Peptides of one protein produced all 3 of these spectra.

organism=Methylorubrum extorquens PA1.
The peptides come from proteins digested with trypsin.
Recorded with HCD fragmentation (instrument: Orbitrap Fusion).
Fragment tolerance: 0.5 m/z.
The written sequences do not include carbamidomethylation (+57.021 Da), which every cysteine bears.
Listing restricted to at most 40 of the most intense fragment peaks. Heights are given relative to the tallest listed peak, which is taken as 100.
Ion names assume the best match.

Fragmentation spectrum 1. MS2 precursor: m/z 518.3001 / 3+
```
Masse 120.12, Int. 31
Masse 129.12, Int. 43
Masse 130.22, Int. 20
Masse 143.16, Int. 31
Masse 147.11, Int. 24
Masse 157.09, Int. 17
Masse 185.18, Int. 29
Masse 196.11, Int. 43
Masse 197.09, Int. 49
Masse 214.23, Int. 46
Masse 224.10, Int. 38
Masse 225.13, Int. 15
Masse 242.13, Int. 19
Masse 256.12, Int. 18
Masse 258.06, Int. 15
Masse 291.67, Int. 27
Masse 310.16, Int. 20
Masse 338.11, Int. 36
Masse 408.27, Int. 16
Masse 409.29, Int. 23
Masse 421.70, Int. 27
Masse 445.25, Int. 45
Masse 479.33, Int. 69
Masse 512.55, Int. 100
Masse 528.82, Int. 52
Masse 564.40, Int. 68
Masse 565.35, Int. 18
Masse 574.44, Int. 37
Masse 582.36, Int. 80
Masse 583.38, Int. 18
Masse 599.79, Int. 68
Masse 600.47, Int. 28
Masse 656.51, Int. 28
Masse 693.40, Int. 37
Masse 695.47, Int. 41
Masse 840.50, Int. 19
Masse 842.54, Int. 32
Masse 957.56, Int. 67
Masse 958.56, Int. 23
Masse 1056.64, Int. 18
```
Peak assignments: 147.11: y1 +K, 445.25: y4 +GIQ, 582.36: y5 +H, 291.67: y5^2+, 695.47: y6 +L, 842.54: y7 +F, 421.70: y7^2+, 957.56: y8 +D, 479.33: y8^2+, 1056.64: y9 +V, 528.82: y9^2+, 599.79: y11^2+ +AA, 656.51: y12^2+ +I, 242.13: b2 +QL, 129.12: y1-18, 408.27: b4-18, 409.29: b4-17, 840.50: b8-18, 574.44: b11-18^2+, 214.23: a2, 564.40: y10^2+ or y5-18, 512.55: precursor-18^3+, 120.12: imm(F), 958.56: y8 isotope
Likeliest peptide: QLIAAVDFLHGIQK
Match confidence: 0.99

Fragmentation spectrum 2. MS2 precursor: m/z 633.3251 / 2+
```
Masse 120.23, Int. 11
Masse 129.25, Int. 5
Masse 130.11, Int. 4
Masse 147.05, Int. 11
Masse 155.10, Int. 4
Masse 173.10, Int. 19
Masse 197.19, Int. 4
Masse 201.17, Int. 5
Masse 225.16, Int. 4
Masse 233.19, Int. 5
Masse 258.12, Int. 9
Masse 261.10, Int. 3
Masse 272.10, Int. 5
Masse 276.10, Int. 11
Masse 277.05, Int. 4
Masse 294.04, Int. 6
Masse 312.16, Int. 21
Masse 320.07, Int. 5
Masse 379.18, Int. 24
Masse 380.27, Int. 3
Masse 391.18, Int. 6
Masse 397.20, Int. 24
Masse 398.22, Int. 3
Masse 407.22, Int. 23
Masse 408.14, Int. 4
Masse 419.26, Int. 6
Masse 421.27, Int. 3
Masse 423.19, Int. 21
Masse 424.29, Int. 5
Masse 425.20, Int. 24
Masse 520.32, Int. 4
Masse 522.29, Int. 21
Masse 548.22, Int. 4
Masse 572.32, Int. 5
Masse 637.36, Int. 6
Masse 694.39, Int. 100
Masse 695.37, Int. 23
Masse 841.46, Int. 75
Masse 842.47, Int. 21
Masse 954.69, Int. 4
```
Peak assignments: 147.05: y1 +K, 276.10: y2 +E, 423.19: y3 +F, 522.29: y4 +V, 637.36: y5 +D, 694.39: y6 +G, 841.46: y7 +F, 421.27: y7^2+, 225.16: b2 +[Gln->pyro-Glu]-QL, 312.16: b3 +S, 425.20: b4 +L, 572.32: b5 +F, 258.12: y2-18, 294.04: b3-18, 407.22: b4-18, 197.19: a2, 397.20: a4, 120.23: imm(F), 424.29: y3 isotope, 695.37: y6 isotope, 842.47: y7 isotope
Likeliest peptide: [Gln->pyro-Glu]-QLSLFGDVFEK
Match confidence: 0.99

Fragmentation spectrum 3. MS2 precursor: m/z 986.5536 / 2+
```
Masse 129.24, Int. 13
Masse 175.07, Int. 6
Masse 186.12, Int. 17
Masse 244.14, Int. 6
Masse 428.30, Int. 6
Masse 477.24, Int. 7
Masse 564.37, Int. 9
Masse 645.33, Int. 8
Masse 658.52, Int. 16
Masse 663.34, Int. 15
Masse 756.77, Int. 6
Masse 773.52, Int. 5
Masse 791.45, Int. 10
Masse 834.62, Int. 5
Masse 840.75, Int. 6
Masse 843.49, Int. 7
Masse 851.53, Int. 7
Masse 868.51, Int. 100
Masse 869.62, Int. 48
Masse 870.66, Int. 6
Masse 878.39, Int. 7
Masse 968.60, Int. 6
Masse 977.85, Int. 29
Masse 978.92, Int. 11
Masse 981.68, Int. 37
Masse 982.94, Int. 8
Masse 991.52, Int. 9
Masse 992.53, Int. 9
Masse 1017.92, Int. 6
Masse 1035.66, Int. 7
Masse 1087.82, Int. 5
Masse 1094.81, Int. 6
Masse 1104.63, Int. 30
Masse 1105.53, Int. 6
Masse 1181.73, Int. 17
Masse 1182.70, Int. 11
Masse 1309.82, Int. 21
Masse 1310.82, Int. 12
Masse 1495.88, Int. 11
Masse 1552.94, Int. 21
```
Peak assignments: 175.07: y1 +R, 658.52: y7, 868.51: y9 +PL, 981.68: y10 +I, 1094.81: y11 +I, 1181.73: y12 +S, 1309.82: y13 +Q, 1495.88: y15 +SV, 1552.94: y16 +G, 477.24: b5, 564.37: b6 +S, 663.34: b7 +V, 791.45: b8 +Q, 878.39: b9 +S, 991.52: b10 +I, 1104.63: b11 +I, 851.53: y9-17, 645.33: b7-18, 773.52: b8-18, 977.85: precursor-18^2+, 869.62: y9 isotope, 1105.53: b11 isotope, 1182.70: y12 isotope, 1310.82: y13 isotope
Likeliest peptide: SFGKGSVQSIIPLGGQGALR
Match confidence: 0.99

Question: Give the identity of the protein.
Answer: Peptidase S41 (BK022_26465, A0A1S1NZK6).

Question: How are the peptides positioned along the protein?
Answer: QLSLFGDVFEK (42-52), SFGKGSVQSIIPLGGQGALR (323-342), QLIAAVDFLHGIQK (415-428).

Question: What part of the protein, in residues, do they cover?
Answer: Covered: 45 of 440 residues = 10%.